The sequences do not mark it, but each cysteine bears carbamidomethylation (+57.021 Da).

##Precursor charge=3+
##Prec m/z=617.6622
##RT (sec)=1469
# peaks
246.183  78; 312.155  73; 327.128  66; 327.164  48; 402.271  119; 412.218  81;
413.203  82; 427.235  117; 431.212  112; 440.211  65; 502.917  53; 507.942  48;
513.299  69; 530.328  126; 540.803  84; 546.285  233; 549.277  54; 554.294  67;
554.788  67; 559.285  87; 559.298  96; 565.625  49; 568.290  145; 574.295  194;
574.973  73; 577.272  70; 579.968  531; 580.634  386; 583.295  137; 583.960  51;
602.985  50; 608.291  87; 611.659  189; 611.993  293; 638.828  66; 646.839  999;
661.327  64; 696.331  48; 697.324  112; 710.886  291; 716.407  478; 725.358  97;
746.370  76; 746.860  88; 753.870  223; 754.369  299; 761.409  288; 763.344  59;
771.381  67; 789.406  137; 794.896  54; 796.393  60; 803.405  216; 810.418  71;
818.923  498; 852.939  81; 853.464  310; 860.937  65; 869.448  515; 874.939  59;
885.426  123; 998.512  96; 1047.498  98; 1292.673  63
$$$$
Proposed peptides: {"LTDTKPDNLHWQGVVK": "50%", "LTDTKPDNIHWQGVVK": "50%"}
Observed mass: 1849.965 Da
Peak annotations (best match): 246.183 -> y2 | 312.155 -> b3-H2O | 327.128 -> int PDN | 402.271 -> y4 | 413.203 -> b4-H2O | 427.235 -> y7++ | 431.212 -> b4 | 440.211 -> int PDNL | 507.942 -> y13+++ | 513.299 -> y5-NH3 | 530.328 -> y5 | 540.803 -> y9++ | 546.285 -> y14+++ | 559.285 -> b10-H2O++ | 568.290 -> b10++ | 577.272 -> int PDNLH | 579.968 -> y15+++ | 611.659 -> parent-H2O+++ | 611.993 -> parent-H2O+++ M+1 | 646.839 -> y11++ | 661.327 -> b11++ | 710.886 -> y12++ | 716.407 -> y6 | 725.358 -> b12++ | 753.870 -> b13++ | 754.369 -> b13++ M+1 | 761.409 -> y13++ | 771.381 -> b7 | 794.896 -> b14-NH3++ | 803.405 -> b14++ | 810.418 -> y14-NH3++ | 818.923 -> y14++ | 852.939 -> b15++ | 853.464 -> y7 | 860.937 -> y15-NH3++ | 869.448 -> y15++ | 885.426 -> b8 | 998.512 -> b9 | 1292.673 -> y11

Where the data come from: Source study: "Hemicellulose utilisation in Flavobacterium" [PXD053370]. Organism(s): Flavobacterium sp. F52. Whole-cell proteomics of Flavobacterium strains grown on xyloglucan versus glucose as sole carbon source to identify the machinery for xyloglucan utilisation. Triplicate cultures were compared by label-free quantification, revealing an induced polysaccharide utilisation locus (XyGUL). Enzyme used for proteolysis: trypsin. These spectra were measured on Orbitrap Fusion.